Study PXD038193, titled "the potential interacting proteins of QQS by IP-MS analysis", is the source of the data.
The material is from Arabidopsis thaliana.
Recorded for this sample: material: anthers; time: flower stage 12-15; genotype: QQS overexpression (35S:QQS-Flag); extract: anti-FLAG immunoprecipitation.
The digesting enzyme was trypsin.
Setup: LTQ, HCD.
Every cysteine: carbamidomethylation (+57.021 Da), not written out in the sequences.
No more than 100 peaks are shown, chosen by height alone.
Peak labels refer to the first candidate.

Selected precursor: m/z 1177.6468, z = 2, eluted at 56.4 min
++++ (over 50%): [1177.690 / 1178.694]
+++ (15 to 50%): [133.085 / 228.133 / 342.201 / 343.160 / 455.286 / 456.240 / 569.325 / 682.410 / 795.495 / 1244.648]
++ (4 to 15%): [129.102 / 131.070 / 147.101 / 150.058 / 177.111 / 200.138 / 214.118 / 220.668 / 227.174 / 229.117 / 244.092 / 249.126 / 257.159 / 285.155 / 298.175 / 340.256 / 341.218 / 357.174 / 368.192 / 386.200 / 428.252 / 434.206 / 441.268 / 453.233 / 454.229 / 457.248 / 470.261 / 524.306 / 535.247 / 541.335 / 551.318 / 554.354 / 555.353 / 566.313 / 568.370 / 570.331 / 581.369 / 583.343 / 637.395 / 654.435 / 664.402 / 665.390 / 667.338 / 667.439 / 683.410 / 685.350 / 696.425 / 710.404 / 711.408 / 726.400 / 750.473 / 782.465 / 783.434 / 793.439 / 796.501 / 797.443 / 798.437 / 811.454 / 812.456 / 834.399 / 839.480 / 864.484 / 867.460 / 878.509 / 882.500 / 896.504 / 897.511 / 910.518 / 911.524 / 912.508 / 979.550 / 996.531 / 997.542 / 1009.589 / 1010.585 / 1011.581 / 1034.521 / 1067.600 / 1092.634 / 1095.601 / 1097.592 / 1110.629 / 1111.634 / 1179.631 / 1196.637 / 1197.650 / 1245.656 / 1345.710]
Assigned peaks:
- 150.058: y1 +M
- 249.126: y2 +V
- 434.206: y5 +AGG
- 535.247: y6 +T
- 834.399: y9 +GLE
- 1034.521: y11 +SL
- 1244.648: y13 +PL
- 1345.710: y14 +T
- 228.133: b2 +VQ
- 343.160: b3 +D
- 456.240: b4 +L
- 569.325: b5 +L
- 682.410: b6 +L
- 795.495: b7 +L
- 910.518: b8 +D
- 1009.589: b9 +V
- 1110.629: b10 +T
- 551.318: b5-H2O
- 664.402: b6-H2O
- 665.390: b6-NH3
- 1092.634: b10-H2O
- 200.138: a2
- 428.252: a4
- 541.335: a5
- 214.118: internal-GGV
- 285.155: internal-AGGV
- 298.175: internal-VTP
- 340.256: internal-LLL
- 342.201: internal-DLL
- 357.174: internal-QDL
- 441.268: internal-LLDV
- 455.286: internal-DLLL
- 470.261: internal-QDLL
- 457.248: b4 13C
- 570.331: b5 13C
- 683.410: b6 13C
- 796.501: b7 13C
- 911.524: b8 13C
- 1010.585: b9 13C
- 1111.634: b10 13C
- 1245.656: y13 13C
Possible identities:
1) VQDLLLLDVTPLSLGLETAGGVM (very high)
Error: -1.0 ppm
Explained intensity: 44%
Bonds covered: 15 of 22
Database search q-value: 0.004
Neutral mass: 2353.279 Da
Peptide ends: one end was not made by the enzyme
Order not shown by the fragments: V1-Q2, P11-L12, S13-L14, G15-E17, A19-G21